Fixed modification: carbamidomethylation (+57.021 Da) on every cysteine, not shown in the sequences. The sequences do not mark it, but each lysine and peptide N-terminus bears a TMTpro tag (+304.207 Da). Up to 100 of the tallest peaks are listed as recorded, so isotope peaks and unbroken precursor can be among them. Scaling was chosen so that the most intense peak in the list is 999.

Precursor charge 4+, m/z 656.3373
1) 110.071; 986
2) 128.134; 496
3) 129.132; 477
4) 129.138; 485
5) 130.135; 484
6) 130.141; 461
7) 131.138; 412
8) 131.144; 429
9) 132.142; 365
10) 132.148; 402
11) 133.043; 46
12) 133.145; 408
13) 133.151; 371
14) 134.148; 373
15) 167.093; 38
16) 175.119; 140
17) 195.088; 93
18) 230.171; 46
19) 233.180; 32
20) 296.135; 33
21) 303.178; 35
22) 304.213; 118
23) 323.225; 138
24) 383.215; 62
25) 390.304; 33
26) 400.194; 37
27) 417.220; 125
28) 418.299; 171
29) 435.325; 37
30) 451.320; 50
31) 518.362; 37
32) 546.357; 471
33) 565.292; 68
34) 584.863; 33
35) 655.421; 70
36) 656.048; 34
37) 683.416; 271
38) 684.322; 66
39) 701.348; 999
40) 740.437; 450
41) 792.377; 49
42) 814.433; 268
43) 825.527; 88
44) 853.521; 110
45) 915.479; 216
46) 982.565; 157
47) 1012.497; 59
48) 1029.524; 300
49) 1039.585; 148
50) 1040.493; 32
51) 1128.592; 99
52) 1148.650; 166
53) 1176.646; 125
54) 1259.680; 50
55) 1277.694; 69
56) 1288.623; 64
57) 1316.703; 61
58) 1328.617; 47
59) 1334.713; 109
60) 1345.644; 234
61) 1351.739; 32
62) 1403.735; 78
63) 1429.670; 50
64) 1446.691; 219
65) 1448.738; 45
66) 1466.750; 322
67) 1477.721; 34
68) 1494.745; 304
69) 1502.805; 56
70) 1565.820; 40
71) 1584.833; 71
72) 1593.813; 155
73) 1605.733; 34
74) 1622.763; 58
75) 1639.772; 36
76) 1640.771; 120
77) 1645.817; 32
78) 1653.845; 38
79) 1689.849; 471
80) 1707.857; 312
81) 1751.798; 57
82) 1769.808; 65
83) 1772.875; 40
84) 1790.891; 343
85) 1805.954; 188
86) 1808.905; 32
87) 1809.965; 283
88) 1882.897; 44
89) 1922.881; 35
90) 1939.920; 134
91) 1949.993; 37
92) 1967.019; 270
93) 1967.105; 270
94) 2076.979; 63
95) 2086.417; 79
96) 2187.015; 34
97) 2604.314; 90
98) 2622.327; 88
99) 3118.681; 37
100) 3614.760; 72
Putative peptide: LQHGLEGHTGCVNTLHFNQR (0.99)
Molecular formula: C106[13C]7H177N35[15N]2O33S
Monoisotopic mass: 2621.3206 Da
Mass error: -0.2 ppm
Explained intensity: 85%
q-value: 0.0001
Measured neutral mass: 2621.320 Da
Annotated peaks: {"175.119": "y1", "303.178": "y2", "417.220": "y3", "701.348": "y5", "814.433": "y6", "915.479": "y7", "1029.524": "y8", "1128.592": "y9", "1288.623": "y10", "1345.644": "y11", "1446.691": "y12", "792.377": "y13 2+", "1640.771": "y14", "1769.808": "y15", "1882.897": "y16", "1939.920": "y17", "2076.979": "y18", "418.299": "b1", "546.357": "b2", "683.416": "b3", "740.437": "b4", "853.521": "b5", "982.565": "b6", "1039.585": "b7", "1176.646": "b8", "1277.694": "b9", "1334.713": "b10", "1494.745": "b11", "1593.813": "b12", "1707.857": "b13", "1808.905": "b14", "400.194": "y3-NH3", "684.322": "y5-NH3", "1012.497": "y8-NH3", "1328.617": "y11-NH3", "1429.670": "y12-NH3", "1622.763": "y14-H2O", "1751.798": "y15-H2O", "1922.881": "y17-NH3", "2187.015": "y19-H2O", "1259.680": "b9-H2O", "1316.703": "b10-H2O", "1477.721": "b11-NH3", "1689.849": "b13-H2O", "1790.891": "b14-H2O", "390.304": "a1", "518.362": "a2", "825.527": "a5", "1148.650": "a8", "1466.750": "a11", "1565.820": "a12", "2622.327": "p", "167.093": "int. HG-CO", "195.088": "int. HG", "296.135": "int. GHT", "110.071": "immonium H", "133.043": "immonium C(cam)", "128.134": "reporter", "129.132": "reporter", "129.138": "reporter", "130.135": "reporter", "130.141": "reporter", "131.138": "reporter", "131.144": "reporter", "132.142": "reporter", "132.148": "reporter", "133.145": "reporter", "133.151": "reporter", "134.148": "reporter"}

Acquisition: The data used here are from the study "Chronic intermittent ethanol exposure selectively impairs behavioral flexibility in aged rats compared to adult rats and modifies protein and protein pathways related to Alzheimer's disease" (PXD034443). Species sampled: Rattus norvegicus. Enzyme: trypsin. Note that the instrument was Q Exactive HF.